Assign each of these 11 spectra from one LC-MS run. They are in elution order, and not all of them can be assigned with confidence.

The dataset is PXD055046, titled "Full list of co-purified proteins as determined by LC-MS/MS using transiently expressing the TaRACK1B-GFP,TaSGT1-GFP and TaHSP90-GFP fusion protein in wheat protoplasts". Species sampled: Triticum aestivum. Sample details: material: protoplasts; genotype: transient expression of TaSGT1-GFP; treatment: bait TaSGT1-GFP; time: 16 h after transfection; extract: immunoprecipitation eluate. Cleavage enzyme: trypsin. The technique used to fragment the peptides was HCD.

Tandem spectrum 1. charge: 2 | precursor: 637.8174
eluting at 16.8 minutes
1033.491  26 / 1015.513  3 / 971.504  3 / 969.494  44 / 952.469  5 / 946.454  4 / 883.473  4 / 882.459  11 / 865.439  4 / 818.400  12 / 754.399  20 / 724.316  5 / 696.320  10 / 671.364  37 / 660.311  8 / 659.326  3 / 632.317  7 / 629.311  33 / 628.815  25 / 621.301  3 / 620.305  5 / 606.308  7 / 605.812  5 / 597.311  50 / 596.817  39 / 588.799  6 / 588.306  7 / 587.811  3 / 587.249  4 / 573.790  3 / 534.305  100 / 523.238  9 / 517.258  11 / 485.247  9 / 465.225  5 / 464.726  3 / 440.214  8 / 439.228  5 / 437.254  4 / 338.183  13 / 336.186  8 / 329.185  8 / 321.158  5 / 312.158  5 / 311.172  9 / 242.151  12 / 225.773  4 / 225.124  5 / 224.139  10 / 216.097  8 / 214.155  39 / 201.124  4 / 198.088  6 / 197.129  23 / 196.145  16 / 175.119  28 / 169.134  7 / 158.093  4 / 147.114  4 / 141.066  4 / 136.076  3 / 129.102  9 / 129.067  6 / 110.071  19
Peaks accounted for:
* 175.119 = y1
* 338.183 = y2
* 437.254 = y3
* 534.305 = y4
* 671.364 = y5
* 336.186 = y5^2+
* 818.400 = y6
* 946.454 = y7
* 1033.491 = y8
* 573.790 = y9^2+
* 242.151 = b2
* 329.185 = b3
* 158.093 = y1-NH3
* 321.158 = y2-NH3
* 754.399 = y6-CH4SO
* 882.459 = y7-CH4SO
* 969.494 = y8-CH4SO
* 224.139 = b2-H2O
* 225.124 = b2-NH3
* 311.172 = b3-H2O
* 312.158 = b3-NH3
* 439.228 = b4-H2O
* 440.214 = b4-NH3
* 587.249 = b5-NH3
* 724.316 = b6-NH3
* 214.155 = a2
* 628.815 = precursor-H2O^2+
* 629.311 = precursor-NH3^2+
* 169.134 = int PV-CO
* 197.129 = int PV
* 198.088 = int SQ-H2O
* 201.124 = int LS
* 216.097 = int SQ
* 110.071 = immonium H
* 136.076 = immonium Y
Best candidate: QLSQM[+15.9949]HPVYR
Probability correct: 0.99
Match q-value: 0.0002

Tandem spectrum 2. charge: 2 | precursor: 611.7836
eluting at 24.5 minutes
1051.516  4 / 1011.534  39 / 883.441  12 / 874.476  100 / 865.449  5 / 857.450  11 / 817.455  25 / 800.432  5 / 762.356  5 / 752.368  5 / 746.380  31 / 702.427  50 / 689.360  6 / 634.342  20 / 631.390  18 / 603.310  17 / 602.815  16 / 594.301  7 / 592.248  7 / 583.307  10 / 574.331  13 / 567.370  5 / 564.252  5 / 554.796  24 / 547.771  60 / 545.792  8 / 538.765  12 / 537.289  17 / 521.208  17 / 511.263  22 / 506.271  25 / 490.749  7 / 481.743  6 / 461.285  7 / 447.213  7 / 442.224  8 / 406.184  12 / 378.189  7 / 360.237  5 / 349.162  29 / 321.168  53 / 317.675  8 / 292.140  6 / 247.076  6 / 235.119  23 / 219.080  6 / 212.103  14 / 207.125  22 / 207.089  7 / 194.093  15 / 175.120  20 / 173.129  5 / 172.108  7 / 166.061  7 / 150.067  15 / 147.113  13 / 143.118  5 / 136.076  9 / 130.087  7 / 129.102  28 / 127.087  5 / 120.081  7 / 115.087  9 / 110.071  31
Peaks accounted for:
* 147.113 = y1
* 247.076 = b2
* 129.102 = y1-H2O
* 130.087 = y1-NH3
* 857.450 = y8-H2O
* 219.080 = a2
Best candidate: MDTDEVVQASK
Probability correct: 0.60

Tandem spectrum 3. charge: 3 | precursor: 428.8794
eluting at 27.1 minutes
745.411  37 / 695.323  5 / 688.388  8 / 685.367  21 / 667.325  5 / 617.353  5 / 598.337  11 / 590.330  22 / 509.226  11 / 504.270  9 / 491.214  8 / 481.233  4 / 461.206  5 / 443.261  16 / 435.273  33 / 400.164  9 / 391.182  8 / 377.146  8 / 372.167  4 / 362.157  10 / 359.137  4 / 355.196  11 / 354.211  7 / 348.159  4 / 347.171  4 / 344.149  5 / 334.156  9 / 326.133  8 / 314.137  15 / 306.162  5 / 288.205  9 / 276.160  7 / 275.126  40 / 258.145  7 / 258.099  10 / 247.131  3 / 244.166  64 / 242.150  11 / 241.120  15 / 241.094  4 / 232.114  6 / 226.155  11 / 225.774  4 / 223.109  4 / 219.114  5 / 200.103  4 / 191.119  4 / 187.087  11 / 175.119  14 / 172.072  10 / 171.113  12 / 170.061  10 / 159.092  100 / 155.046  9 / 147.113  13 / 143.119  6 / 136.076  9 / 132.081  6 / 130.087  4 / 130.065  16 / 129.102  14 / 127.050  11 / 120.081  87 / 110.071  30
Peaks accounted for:
* 147.113 = y1
* 244.166 = y2
* 443.261 = y4
* 590.330 = y5
* 275.126 = b2
* 362.157 = b3
* 509.226 = b4
* 348.159 = b5^2+
* 129.102 = y1-H2O
* 130.087 = y1-NH3
* 226.155 = y2-H2O
* 355.196 = y3-NH3
* 344.149 = b3-H2O
* 491.214 = b4-H2O
* 247.131 = a2
* 481.233 = a4
* 191.119 = int FA-CO
* 200.103 = int AQ
* 219.114 = int FA
* 306.162 = int FW-CO
* 334.156 = int FW
* 347.171 = int FAQ
* 372.167 = int HSF
* 110.071 = immonium H
* 120.081 = immonium F
* 159.092 = immonium W
Best candidate: HHSFWFAQPK
Probability correct: 0.99
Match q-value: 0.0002

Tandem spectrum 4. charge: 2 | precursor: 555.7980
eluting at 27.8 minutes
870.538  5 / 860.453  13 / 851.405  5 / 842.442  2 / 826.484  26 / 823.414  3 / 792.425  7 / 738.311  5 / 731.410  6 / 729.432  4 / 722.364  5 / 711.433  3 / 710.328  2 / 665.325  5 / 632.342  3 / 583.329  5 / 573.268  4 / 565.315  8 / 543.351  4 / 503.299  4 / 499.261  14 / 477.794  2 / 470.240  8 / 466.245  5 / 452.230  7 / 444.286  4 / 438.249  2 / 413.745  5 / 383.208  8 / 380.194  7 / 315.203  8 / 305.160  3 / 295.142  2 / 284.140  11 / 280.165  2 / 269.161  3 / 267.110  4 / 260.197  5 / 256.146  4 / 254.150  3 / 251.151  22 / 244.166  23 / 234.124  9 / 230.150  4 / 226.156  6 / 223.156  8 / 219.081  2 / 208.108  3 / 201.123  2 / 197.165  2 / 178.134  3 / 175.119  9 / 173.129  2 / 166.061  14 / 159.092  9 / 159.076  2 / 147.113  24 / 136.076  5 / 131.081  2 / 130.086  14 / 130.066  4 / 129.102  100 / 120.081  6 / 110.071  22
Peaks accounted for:
* 147.113 = y1
* 260.197 = y2
* 503.299 = y4
* 632.342 = y5
* 731.410 = y6
* 860.453 = y7
* 499.261 = y8^2+
* 251.151 = b2
* 380.194 = b3
* 665.325 = b6
* 851.405 = b7
* 129.102 = y1-H2O
* 130.086 = y1-NH3
* 842.442 = y7-H2O
* 223.156 = a2
* 823.414 = a7
* 110.071 = immonium H
* 159.092 = immonium W
Best candidate: LHEVEGWIK
Probability correct: 0.99
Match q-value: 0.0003

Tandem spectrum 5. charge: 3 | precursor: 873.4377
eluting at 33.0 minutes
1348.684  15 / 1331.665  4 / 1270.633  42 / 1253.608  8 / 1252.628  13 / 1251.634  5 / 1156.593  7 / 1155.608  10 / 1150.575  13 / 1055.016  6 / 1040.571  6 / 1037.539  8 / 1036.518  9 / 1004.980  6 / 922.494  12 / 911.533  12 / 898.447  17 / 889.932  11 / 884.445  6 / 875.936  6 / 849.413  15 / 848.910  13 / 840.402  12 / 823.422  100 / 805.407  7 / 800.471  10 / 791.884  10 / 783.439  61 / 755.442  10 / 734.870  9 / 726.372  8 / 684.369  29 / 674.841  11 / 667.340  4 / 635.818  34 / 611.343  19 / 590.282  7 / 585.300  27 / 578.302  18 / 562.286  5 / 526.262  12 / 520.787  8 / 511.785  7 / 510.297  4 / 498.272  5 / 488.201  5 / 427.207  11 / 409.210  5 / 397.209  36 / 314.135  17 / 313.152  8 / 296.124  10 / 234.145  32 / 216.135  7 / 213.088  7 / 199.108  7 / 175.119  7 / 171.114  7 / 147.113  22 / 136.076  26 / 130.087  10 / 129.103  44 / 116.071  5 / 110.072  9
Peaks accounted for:
* 147.113 = y1
* 234.145 = y2
* 397.209 = y3
* 199.108 = y3^2+
* 510.297 = y4
* 611.343 = y5
* 726.372 = y6
* 823.422 = y7
* 922.494 = y8
* 1150.575 = y10
* 1251.634 = y11
* 1348.684 = y12
* 674.841 = y12^2+
* 585.300 = b5
* 684.369 = b6
* 783.439 = b7
* 911.533 = b8
* 1040.571 = b9
* 520.787 = b9^2+
* 1155.608 = b10
* 578.302 = b10^2+
* 1270.633 = b11
* 635.818 = b11^2+
* 734.870 = b13^2+
* 791.884 = b14^2+
* 848.910 = b15^2+
* 898.447 = b16^2+
* 1055.016 = b19^2+
* 129.103 = y1-H2O
* 130.087 = y1-NH3
* 216.135 = y2-H2O
* 805.407 = y7-H2O
* 1331.665 = y12-NH3
* 667.340 = b6-NH3
* 511.785 = b9-H2O^2+
* 1252.628 = b11-H2O
* 1253.608 = b11-NH3
* 840.402 = b15-NH3^2+
* 889.932 = b16-NH3^2+
* 755.442 = a7
* 213.088 = int DP
* 296.124 = int DPT-H2O
* 313.152 = int PTN
* 314.135 = int DPT
* 488.201 = int KEDD
* 526.262 = int PTNNV
* 590.282 = int PDTIY
* 136.076 = immonium Y
* 849.413 = b15^2+ iso1
Best candidate: IAREDVVKEDDPTNNVPDTIYSK
Probability correct: 0.99
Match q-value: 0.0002

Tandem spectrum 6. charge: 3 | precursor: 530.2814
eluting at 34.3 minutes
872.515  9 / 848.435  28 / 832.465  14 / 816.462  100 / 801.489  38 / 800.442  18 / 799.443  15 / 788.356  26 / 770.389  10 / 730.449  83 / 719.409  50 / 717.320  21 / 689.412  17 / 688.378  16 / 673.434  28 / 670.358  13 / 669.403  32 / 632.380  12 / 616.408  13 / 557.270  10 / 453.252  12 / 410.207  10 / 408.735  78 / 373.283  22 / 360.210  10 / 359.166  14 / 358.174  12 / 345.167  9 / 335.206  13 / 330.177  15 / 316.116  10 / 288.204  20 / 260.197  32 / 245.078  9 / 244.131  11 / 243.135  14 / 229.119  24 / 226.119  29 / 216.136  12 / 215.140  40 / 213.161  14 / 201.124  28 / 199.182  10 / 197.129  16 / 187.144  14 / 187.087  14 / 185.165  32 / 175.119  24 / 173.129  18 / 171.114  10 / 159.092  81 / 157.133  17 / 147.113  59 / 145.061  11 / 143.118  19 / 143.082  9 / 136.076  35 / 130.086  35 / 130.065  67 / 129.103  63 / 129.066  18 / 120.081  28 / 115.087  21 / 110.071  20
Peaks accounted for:
* 147.113 = y1
* 260.197 = y2
* 373.283 = y3
* 187.144 = y3^2+
* 616.408 = y6
* 673.434 = y7
* 730.449 = y8
* 801.489 = y9
* 872.515 = y10
* 216.136 = b2
* 717.320 = b6
* 359.166 = b6^2+
* 788.356 = b7
* 129.103 = y1-H2O
* 130.086 = y1-NH3
* 226.119 = int SGV-H2O
* 244.131 = int SGV
* 316.116 = int DEA
* 159.092 = immonium W
Best candidate: SKDEAWAAGGSGVLLK
Probability correct: 0.99
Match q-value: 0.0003

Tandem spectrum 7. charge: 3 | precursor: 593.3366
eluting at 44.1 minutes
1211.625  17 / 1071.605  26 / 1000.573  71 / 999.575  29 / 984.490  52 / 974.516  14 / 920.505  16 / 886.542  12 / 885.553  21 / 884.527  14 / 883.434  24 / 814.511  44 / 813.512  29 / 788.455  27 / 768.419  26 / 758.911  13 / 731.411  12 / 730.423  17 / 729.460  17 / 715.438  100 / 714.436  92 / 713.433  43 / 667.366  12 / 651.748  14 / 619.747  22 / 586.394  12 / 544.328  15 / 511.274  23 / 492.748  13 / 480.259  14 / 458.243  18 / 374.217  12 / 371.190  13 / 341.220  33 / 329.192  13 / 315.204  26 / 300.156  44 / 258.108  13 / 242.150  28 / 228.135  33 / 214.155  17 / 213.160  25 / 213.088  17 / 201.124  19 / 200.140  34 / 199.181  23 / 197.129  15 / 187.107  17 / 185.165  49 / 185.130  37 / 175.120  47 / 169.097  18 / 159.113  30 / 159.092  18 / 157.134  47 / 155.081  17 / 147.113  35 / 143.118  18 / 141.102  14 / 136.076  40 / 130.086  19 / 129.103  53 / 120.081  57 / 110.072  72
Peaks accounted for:
* 175.120 = y1
* 374.217 = y3
* 511.274 = y4
* 667.366 = y6
* 768.419 = y7
* 883.434 = y8
* 984.490 = y9
* 492.748 = y9^2+
* 1211.625 = y11
* 213.160 = b2
* 341.220 = b3
* 185.165 = a2
* 110.072 = immonium H
Best candidate: VLQLINITDTGVHAQR
Probability correct: 0.99
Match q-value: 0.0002

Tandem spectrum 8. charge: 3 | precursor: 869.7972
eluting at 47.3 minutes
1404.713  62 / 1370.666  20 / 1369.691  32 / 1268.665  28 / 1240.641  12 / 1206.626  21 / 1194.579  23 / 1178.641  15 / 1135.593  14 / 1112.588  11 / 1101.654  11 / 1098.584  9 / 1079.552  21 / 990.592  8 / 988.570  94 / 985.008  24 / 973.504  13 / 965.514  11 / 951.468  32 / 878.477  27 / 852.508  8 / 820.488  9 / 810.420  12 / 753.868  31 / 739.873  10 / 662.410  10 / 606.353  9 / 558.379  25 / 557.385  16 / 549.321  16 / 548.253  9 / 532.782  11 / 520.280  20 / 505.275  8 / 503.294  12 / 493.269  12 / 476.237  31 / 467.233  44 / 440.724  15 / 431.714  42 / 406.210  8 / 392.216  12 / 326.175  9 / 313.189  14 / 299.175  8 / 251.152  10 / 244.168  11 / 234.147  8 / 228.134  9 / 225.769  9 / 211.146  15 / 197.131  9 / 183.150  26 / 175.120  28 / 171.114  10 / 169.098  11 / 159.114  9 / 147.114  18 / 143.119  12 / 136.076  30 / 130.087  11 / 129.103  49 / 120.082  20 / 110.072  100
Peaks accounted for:
* 147.114 = y1
* 234.147 = y2
* 392.216 = y4
* 493.269 = y5
* 606.353 = y6
* 820.488 = y8
* 988.570 = y10
* 1101.654 = y11
* 973.504 = y18^2+
* 1098.584 = y20^2+
* 1268.665 = y24^2+
* 313.189 = b4
* 549.321 = b6
* 662.410 = b7
* 1112.588 = b11
* 1240.641 = b12
* 1369.691 = b13
* 753.868 = b14^2+
* 810.420 = b15^2+
* 129.103 = y1-H2O
* 130.087 = y1-NH3
* 476.237 = y5-NH3
* 965.514 = b10-H2O
* 1178.641 = b23-H2O^2+
* 143.119 = int LG-CO
* 169.098 = int PA
* 171.114 = int LG
* 183.150 = int LP-CO
* 211.146 = int LP
* 251.152 = int HL
* 110.072 = immonium H
* 136.076 = immonium Y
Best candidate: AALGVHLSAYEQEHLPATILTGTSK
Probability correct: 0.99
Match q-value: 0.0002

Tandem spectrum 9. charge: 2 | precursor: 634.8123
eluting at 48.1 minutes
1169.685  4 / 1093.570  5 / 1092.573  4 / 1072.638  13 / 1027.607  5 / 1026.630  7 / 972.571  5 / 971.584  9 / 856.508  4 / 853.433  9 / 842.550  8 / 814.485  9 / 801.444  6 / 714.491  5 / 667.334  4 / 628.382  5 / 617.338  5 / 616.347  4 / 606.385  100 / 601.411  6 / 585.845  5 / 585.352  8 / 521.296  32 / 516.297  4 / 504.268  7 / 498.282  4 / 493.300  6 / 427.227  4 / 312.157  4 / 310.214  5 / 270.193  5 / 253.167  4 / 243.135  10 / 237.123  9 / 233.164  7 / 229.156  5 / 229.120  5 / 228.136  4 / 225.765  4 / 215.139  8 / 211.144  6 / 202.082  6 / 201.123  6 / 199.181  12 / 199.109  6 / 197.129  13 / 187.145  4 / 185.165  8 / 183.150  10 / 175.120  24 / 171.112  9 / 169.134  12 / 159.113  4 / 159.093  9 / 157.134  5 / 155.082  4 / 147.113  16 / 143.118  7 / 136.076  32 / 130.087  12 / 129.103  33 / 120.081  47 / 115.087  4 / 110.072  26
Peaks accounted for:
* 147.113 = y1
* 667.334 = y5
* 202.082 = b2
* 129.103 = y1-H2O
* 130.087 = y1-NH3
* 136.076 = immonium Y
* 159.093 = immonium W
Best candidate: SNTLWDEYIK
Probability correct: 0.90
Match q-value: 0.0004

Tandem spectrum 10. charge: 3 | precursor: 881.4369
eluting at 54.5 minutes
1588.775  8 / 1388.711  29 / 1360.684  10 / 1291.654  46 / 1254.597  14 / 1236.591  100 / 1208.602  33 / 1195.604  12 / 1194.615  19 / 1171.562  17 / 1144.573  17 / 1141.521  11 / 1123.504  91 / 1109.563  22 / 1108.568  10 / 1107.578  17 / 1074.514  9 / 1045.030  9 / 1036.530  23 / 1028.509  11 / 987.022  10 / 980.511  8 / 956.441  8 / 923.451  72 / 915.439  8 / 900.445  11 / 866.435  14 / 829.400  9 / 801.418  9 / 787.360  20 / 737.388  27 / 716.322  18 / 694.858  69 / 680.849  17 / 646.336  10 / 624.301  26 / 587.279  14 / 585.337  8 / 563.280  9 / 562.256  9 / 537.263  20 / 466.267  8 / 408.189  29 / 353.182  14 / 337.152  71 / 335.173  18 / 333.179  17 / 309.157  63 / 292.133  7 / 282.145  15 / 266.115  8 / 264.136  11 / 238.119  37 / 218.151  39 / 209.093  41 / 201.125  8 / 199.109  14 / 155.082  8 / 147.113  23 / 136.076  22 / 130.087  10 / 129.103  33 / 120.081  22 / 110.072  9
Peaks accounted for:
* 147.113 = y1
* 218.151 = y2
* 333.179 = y3
* 537.263 = y5
* 624.301 = y6
* 737.388 = y7
* 866.435 = y8
* 923.451 = y9
* 1036.530 = y10
* 1107.578 = y11
* 1194.615 = y12
* 1291.654 = y13
* 646.336 = y13^2+
* 1388.711 = y14
* 694.858 = y14^2+
* 987.022 = y19^2+
* 1144.573 = y22^2+
* 1208.602 = y24^2+
* 1141.521 = b11
* 1254.597 = b12
* 129.103 = y1-H2O
* 130.087 = y1-NH3
* 201.125 = y2-NH3
* 1171.562 = y23-NH3^2+
* 209.093 = b2-H2O
* 266.115 = b3-H2O
* 337.152 = b4-H2O
* 408.189 = b5-H2O
* 1123.504 = b11-H2O
* 562.256 = b11-H2O^2+
* 1236.591 = b12-H2O
* 1588.775 = b16-H2O
* 199.109 = a2
* 155.082 = int PG
* 264.136 = int PPS-H2O
* 282.145 = int PPS
* 292.133 = int SGF
* 353.182 = int PPSA
* 466.267 = int PPSAI
* 120.081 = immonium F
Best candidate: EPGAAEDSIRDLPPSAIGELSGFDAK
Probability correct: 0.99
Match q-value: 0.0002

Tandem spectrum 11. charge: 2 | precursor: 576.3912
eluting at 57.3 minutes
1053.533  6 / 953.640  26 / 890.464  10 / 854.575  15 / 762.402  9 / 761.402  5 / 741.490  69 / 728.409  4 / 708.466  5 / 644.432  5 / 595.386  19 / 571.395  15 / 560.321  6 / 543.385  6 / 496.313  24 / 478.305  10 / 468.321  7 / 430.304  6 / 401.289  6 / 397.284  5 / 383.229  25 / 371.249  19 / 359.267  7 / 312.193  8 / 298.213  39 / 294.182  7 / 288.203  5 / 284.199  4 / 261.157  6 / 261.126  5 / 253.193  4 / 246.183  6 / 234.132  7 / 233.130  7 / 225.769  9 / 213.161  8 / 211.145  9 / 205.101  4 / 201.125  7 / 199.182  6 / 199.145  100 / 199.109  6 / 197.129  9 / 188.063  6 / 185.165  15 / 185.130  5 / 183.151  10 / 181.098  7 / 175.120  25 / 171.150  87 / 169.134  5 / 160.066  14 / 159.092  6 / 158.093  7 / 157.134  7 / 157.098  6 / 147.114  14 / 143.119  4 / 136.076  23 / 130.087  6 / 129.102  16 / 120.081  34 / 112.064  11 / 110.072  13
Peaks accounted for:
* 147.114 = y1
* 246.183 = y2
* 359.267 = y3
* 430.304 = y4
* 543.385 = y5
* 644.432 = y6
* 741.490 = y7
* 371.249 = y7^2+
* 854.575 = y8
* 953.640 = y9
* 199.145 = b2
* 298.213 = b3
* 129.102 = y1-H2O
* 130.087 = y1-NH3
* 468.321 = y9-H2O^2+
* 171.150 = a2
* 157.134 = int LA-CO
* 181.098 = int PT-H2O
* 183.151 = int LP-CO
* 185.130 = int LA
* 185.165 = int VL-CO
* 199.109 = int PT
* 211.145 = int LP
* 213.161 = int VL
* 284.199 = int ALV
* 294.182 = int LPT-H2O
* 312.193 = int LPT
* 383.229 = int PTLA
* 397.284 = int LALV
* 496.313 = int PTLAL
* 595.386 = int PTLALV
Best candidate: VVVLPTLALVK
Probability correct: 0.99
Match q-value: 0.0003